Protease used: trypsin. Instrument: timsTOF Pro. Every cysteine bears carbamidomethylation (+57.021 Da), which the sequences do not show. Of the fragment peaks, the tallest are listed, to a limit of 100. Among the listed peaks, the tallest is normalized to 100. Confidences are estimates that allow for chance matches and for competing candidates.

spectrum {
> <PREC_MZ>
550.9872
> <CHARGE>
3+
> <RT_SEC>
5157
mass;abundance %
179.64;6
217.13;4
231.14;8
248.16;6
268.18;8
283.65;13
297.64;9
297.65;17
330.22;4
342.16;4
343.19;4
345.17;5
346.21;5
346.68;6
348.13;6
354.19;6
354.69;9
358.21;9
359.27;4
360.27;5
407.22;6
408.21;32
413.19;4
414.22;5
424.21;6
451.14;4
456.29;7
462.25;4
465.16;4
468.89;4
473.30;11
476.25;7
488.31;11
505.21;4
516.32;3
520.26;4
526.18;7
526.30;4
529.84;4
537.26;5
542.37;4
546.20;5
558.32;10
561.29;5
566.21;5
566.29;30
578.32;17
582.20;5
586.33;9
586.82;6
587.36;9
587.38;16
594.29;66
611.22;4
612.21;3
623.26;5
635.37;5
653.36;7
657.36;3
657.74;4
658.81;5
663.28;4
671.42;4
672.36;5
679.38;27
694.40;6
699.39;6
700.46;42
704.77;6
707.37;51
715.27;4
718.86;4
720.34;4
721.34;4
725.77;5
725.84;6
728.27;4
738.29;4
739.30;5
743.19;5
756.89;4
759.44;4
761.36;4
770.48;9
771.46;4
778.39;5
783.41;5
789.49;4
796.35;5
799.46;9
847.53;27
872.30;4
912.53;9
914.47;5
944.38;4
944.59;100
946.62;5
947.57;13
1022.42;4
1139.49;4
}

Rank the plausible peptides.
- RHNWLPFIVELVK (0.99)

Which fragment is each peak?
297.65: b4++; 354.19: b5++; 359.27: y3; 408.21: b3; 476.25: b7++; 488.31: y4; 566.29: a4; 587.38: y5; 594.29: b4; 679.38: a5; 694.40: b11-H2O++; 700.46: y6; 707.37: b5; 847.53: y7; 944.59: y8

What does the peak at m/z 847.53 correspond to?
It is y7 at m/z 847.53: the last 7 residues (FIVELVK), charge 1+.

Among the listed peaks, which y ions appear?
y3, y4, y5, y6, y7 and y8.

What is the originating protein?
Ubiquitin carboxyl-terminal hydrolase (XAT740_LOCUS42975, A0A815X415, Adineta ricciae), residues 293 to 305 (shared; other genes: 4).